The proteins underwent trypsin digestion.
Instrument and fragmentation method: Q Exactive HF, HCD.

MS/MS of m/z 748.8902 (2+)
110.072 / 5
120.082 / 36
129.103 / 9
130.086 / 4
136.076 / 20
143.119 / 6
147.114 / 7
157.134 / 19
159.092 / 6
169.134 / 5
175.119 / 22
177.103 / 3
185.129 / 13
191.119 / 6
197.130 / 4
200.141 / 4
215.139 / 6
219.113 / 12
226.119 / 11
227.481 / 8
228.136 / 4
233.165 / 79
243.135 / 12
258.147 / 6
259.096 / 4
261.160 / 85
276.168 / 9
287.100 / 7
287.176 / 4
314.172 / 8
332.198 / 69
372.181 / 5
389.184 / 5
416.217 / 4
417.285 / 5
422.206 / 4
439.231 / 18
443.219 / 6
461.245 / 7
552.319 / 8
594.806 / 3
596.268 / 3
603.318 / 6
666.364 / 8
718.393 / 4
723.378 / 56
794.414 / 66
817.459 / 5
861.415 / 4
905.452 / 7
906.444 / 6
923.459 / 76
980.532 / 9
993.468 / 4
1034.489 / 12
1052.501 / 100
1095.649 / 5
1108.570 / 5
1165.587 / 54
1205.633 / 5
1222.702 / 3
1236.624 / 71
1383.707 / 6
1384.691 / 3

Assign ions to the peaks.
F immonium at 120.08, Y immonium at 136.08, int AL-CO at 157.13, y1 at 175.12, int AL at 185.13, int FA-CO at 191.12, int NI-CO at 200.14, int LE-CO at 215.14, int FA at 219.11, int NI at 228.14, a2 at 233.17, int LE at 243.14, b2 at 261.16, y2 at 276.17, int ALE at 314.17, b3 at 332.20, y3-NH3 at 422.21, y3 at 439.23, y4 at 552.32, y5 at 666.36, y6 at 723.38, y7 at 794.41, y8-H2O at 905.45, y8 at 923.46, y9-H2O at 1034.49, y9 at 1052.50, y10 at 1165.59, y11 at 1236.62

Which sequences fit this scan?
{"LFALEEAGNIYTR": "very high, 99%"}

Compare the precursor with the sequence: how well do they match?
That is an error of -0.8 ppm, since the calculated m/z is 748.8908.

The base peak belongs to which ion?
For m/z 1052.501, the assignment is y9: the last 9 residues (EEAGNIYTR), charge 1+.

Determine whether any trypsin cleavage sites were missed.
Zero.

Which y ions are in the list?
y1, y2, y3, y4, y5, y6, y7, y8, y9, y10 and y11.